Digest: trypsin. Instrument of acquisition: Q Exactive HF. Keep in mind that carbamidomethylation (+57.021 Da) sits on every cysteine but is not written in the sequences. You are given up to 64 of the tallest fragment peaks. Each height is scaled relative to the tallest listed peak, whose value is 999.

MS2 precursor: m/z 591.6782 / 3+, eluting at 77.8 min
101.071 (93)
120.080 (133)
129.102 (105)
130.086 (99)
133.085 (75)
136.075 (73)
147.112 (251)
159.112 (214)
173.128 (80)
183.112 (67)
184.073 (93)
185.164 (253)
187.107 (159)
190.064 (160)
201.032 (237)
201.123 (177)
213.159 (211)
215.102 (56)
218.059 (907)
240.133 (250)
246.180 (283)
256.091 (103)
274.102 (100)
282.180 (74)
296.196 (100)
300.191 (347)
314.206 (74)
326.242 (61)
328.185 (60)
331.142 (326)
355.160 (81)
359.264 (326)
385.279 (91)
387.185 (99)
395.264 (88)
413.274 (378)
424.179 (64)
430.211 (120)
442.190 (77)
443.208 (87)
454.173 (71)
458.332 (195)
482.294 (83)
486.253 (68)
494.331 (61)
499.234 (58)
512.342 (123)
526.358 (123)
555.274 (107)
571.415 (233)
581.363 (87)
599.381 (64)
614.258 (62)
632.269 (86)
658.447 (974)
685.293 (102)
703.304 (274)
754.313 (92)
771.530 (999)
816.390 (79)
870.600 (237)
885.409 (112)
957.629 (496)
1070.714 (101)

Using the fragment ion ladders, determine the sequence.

The precursor, m/z 591.6782 with charge state 3+, has neutral mass 1772.013 Da.

y ions in order from the C-terminus, measured from water plus a proton (19.018):
y1 147.112: +128.094 = K
y2 246.180: +99.068 = V
y3 359.264: +113.084 = L/I
y4 458.332: +99.068 = V
y5 571.415: +113.083 = L/I
y6 658.447: +87.032 = S
y7 771.530: +113.083 = L/I
y8 870.600: +99.070 = V
y9 957.629: +87.029 = S
y10 1070.714: +113.085 = L/I
What remains between the final y ion and the whole peptide (MH+)? 702.31 = an unassigned stretch

From the N-terminus, the b series, with one proton (1.007) as its origin:
b2 218.059: +217.052 = a gap that may be C(+57.02) + G (this step gives no order)
b3 331.142: +113.083 = L/I
b4 430.211: +99.069 = V
b6 632.269: +202.058 = a gap that may be A + M, or D + S (this step gives no order)
b7 703.304: +71.035 = A
b8 816.390: +113.086 = L/I

Together the steps give [217.052]LV[202.058]ALSVLSLVLVK, with each open stretch written as its mass. I and L are not distinguished.

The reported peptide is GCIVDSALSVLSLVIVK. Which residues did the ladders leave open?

Gap 217.052 -> GC(cam) (217.052)
Gap 202.058 -> DS (202.059)
Total: 1772.012 Da calculated, 1772.013 Da from the precursor.

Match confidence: confident, 99%
Fragment assignments:
| m/z | ion |
|---|---|
| 129.102 | y1-H2O |
| 130.086 | y1-NH3 |
| 147.112 | y1 |
| 159.112 | internal SV-CO |
| 173.128 | internal LS-CO |
| 183.112 | internal LS-H2O |
| 185.164 | internal IV-CO |
| 187.107 | internal SV |
| 190.064 | a2 |
| 201.123 | internal LS |
| 213.159 | internal IV |
| 215.102 | internal VD |
| 218.059 | b2 |
| 246.180 | y2 |
| 256.091 | internal DSA-H2O |
| 274.102 | internal DSA |
| 282.180 | internal LSV-H2O |
| 296.196 | internal LSL-H2O |
| 300.191 | internal LSV |
| 314.206 | internal LSL |
| 326.242 | internal LVI |
| 328.185 | internal IVD |
| 331.142 | b3 |
| 359.264 | y3 |
| 387.185 | internal DSAL |
| 413.274 | internal LSVL |
| 430.211 | b4 |
| 458.332 | y4 |
| 571.415 | y5 |
| 614.258 | b6-H2O |
| 632.269 | b6 |
| 658.447 | y6 |
| 685.293 | b7-H2O |
| 703.304 | b7 |
| 771.530 | y7 |
| 816.390 | b8 |
| 870.600 | y8 |
| 885.409 | b9-H2O |
| 957.629 | y9 |
| 1070.714 | y10 |